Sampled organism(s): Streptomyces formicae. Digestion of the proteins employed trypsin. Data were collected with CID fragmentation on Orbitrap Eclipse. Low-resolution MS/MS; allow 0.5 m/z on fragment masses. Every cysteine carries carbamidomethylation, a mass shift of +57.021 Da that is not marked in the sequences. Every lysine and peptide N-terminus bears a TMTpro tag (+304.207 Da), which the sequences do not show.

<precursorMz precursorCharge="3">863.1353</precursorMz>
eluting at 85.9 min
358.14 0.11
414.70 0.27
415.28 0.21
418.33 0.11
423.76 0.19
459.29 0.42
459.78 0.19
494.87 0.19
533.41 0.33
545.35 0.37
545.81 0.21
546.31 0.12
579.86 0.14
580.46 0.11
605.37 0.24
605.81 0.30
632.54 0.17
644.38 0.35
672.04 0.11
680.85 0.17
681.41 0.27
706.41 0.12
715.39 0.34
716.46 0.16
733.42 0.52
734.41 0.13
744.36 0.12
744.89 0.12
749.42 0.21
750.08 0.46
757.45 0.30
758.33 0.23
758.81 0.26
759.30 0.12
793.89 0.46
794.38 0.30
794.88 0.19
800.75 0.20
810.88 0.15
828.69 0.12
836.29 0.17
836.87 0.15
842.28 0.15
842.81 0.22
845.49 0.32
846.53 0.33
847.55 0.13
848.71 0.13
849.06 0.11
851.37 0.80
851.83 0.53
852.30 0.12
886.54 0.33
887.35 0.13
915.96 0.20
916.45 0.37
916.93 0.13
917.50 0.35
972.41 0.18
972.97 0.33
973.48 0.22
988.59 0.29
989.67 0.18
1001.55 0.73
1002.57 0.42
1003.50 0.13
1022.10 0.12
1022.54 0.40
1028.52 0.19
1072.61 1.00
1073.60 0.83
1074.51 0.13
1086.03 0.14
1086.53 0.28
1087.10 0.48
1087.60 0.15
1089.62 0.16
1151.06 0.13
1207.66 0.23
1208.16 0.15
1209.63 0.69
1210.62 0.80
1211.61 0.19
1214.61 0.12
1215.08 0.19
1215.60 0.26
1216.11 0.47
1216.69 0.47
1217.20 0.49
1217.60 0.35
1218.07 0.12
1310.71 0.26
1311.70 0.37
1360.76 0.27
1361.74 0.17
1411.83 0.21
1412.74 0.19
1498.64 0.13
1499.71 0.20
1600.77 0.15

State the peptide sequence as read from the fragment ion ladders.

For precursor m/z 863.1353 and charge 3+: neutral mass 2586.384 Da.

y series | from C-terminus | start H2O + H+ (19.018):
y? 545.35: +526.33 = unidentified residues
y? 644.38: +99.03 = V
y? 757.45: +113.07 = L/I
y? 886.54: +129.09 = E
y? 1001.55: +115.01 = D
y? 1072.61: +71.06 = A
y? 1209.63: +137.02 = H
y? 1310.71: +101.08 = T
y? 1411.83: +101.12 = T
Last y ion to whole peptide (MH+): 1175.56 = unidentified residues

The b ions, taken from the N-terminus, build up from a proton (1.007):
b1 418.33: +417.32 = L/I with the terminal +304.21
b2 533.41: +115.08 = D
b3 632.54: +99.13 = V
b4 733.42: +100.88 = T
b5 846.53: +113.11 = L/I
b7 988.59: +142.06 = a mass that would fit A + A
b8 1089.62: +101.03 = T

The complement of y 1411.83 lies 86.95 from b 1089.62: S

These singly charged ions give only part of the sequence: LDVTL<142.06>TSTTHADELV<526.33>. L stands for leucine or isoleucine, which have the same mass.

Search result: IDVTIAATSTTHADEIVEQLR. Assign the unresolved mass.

The gap of 142.06 is AA, calculated 142.074.
The gap of 526.33 is EQLR, calculated 526.286.
The whole peptide comes to 2586.383 Da, against 2586.384 measured.

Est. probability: 0.99
Fragment matches:
1072.61 → y9
1073.60 → y9 M+1
851.37 → b14++
1001.55 → y8
1209.63 → y10
733.42 → b4
793.89 → b13++
750.08 → y13++
1002.57 → y8 M+1
1022.54 → b17++
916.45 → b15++
545.35 → y4
644.38 → y5
533.41 → b2
972.97 → b16++
886.54 → y7
846.53 → b5
757.45 → y6
605.81 → y10++
988.59 → b7
1086.53 → b18++
1360.76 → b11-H2O
1310.71 → y11
1411.83 → y12
800.75 → y14++
1412.74 → y12 M+1
1028.52 → y19++
989.67 → b7 M+1
1361.74 → b11-H2O M+1
632.54 → b3
1089.62 → b8
1086.03 → y20++
734.41 → b4 M+1
847.55 → b5 M+1
887.35 → y7 M+1
706.41 → y12++
418.33 → b1